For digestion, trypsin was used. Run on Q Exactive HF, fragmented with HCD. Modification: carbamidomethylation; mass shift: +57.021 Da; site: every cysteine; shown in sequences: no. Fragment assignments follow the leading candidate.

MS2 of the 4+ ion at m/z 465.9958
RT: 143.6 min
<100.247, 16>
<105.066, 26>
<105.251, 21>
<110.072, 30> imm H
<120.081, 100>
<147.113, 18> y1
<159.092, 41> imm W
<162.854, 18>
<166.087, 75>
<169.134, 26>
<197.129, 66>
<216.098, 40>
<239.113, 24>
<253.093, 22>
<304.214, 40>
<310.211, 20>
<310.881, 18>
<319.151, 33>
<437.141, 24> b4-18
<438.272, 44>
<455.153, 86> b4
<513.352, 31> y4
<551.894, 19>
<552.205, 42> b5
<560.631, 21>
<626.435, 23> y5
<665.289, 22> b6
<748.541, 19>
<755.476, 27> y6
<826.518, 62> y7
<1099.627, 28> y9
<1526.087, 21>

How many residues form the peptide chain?
16 residues in total.

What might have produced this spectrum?
1. DSHDPLPSWAELLRPK [0.98]

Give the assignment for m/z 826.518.
The signal at m/z 826.518 is annotated y7: the last 7 residues (AELLRPK), charge 1+.

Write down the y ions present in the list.
y1, y4, y5, y6, y7 and y9.